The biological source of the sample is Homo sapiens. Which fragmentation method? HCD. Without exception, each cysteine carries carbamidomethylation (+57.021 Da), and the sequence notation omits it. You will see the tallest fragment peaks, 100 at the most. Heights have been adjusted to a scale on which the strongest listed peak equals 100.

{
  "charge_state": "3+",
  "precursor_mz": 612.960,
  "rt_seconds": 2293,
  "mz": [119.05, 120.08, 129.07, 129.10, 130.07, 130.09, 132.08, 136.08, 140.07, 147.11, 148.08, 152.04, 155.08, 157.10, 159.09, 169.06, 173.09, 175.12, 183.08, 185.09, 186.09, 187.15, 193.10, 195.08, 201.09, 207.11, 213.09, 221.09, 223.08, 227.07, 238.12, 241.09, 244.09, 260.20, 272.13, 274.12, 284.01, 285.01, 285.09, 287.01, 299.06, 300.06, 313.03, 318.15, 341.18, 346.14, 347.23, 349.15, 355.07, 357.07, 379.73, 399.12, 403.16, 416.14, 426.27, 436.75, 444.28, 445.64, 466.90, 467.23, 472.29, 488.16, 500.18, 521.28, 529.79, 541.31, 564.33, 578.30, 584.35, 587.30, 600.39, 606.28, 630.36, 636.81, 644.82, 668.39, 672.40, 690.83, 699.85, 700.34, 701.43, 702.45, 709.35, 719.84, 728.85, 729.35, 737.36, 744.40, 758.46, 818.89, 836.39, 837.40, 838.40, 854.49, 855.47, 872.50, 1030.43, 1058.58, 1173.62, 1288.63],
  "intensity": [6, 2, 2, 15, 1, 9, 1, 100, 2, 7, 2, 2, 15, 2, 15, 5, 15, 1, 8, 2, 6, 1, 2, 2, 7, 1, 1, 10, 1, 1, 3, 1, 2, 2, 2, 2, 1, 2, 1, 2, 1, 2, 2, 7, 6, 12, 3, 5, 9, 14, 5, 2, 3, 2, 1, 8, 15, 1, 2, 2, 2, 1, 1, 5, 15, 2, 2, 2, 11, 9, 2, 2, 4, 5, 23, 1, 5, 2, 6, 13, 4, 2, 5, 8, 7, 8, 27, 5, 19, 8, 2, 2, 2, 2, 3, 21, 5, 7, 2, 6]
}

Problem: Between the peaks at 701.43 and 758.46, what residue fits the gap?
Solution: A gap of 57.03 fits glycine (G), residue mass 57.02.

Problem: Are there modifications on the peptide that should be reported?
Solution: Modifications to report: none.

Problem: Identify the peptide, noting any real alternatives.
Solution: EAYGQDDWNGTRPSLK
Probability correct: 0.99
Runners-up: none

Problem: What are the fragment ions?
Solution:
136.08 imm. Y
737.36 y13^2
644.82 y11^2
872.50 y8
758.46 y7
529.79 y9^2
129.10 y1-18
444.28 y4
159.09 imm. W
173.09 a2
700.34 y12-17^2
346.14 b3-18
221.09 int. YG
130.09 y1-17
587.30 y10^2
183.08 b2-18
818.89 y14^2
729.35 y13-17^2 13C
436.75 y8^2
147.11 y1
728.85 y13-17^2
1058.58 y9
201.09 b2
1288.63 y11
186.09 int. GQ
699.85 y12-18^2
349.15 int. YGQ
379.73 y7^2
521.28 y9-17^2
701.43 y6
403.16 b4-18
855.47 y8-17
347.23 y3
193.10 int. YG-28
600.39 y5
260.20 y2
157.10 int. PS-28
185.09 int. PS
578.30 y10-18^2
244.09 int. QD
416.14 int. GQDD
854.49 y8-18
426.27 y4-18

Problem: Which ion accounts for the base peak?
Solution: At m/z 136.08: imm. Y, corresponding to the immonium ion of tyrosine.

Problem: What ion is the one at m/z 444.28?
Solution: m/z 444.28: y4, the last 4 residues (PSLK), charge 1+.

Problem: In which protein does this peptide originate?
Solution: KH domain-containing, RNA-binding, signal transduction-associated protein 1 (KHDRBS1, Q07666), residues 409 to 424.

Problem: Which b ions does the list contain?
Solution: b2.